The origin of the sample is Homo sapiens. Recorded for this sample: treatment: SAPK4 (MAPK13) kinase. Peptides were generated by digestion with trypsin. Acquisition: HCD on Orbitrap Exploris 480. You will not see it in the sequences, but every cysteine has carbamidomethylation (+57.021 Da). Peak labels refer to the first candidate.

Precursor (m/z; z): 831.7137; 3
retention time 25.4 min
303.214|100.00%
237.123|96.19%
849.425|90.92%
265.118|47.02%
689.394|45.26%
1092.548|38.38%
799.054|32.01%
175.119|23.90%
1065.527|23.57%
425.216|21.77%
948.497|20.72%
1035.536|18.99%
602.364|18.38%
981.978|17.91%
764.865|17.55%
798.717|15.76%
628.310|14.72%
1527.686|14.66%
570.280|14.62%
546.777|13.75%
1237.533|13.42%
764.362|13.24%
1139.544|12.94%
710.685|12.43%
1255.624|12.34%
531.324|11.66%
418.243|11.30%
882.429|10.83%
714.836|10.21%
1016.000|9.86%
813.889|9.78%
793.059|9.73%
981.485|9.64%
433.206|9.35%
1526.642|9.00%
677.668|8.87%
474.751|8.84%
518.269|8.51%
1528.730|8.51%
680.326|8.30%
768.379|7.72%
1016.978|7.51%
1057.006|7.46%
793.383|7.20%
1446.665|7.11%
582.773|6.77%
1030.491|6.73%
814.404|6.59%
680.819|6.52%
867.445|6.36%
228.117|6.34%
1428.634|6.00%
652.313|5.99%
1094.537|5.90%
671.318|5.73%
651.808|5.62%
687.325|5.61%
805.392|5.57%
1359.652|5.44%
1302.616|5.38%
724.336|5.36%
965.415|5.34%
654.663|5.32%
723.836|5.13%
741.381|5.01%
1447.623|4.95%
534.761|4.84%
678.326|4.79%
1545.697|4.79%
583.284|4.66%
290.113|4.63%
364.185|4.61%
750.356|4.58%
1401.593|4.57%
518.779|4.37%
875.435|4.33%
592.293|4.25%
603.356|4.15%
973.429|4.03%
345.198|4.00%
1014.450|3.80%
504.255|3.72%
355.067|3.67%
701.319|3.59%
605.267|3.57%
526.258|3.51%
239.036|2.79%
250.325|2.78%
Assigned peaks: 175.119 y1, 237.123 a2, 265.118 b2, 303.214 y2, 345.198 y6++, 364.185 b3, 418.243 y3, 425.216 y7++, 433.206 b4-H3PO4, 474.751 y8++, 518.269 y9++, 531.324 y4, 534.761 b11-H3PO4++, 546.777 y10++, 570.280 b12-H3PO4++, 602.364 y5, 628.310 y11++, 651.808 b13-H3PO4++, 652.313 b13-H3PO4++ isotope, 680.326 b14-H3PO4++, 689.394 y6, 723.836 b15-H3PO4++, 724.336 b15-H3PO4++ isotope, 764.362 y15++, 764.865 y15++ isotope, 768.379 b7-H3PO4, 798.717 prec-H3PO4+++, 799.054 prec-H3PO4+++ isotope, 805.392 y16-NH3++, 813.889 y16++, 849.425 y7, 867.445 b8-H3PO4, 882.429 y17++, 948.497 y8, 965.415 b8, 981.485 y19++, 981.978 y19++ isotope, 1016.000 y20-H3PO4++, 1035.536 y9, 1065.527 y21-H3PO4++, 1092.548 y10, 1139.544 b12-H3PO4, 1237.533 b12, 1255.624 y11, 1302.616 b13-H3PO4, 1359.652 b14-H3PO4, 1446.665 b15-H3PO4, 1526.642 b15-H2O
Peptide call: TYVS[Phospho]PTHVGSGAYGSVCSAIDKR via the M+1 peak
Match confidence: fairly high, 95%
Runners-up: none
PTMs: phosphorylation on S4
Theoretical neutral mass: 2491.1203 Da
Protein: Mitogen-activated protein kinase 13 (MAPK13, O15264)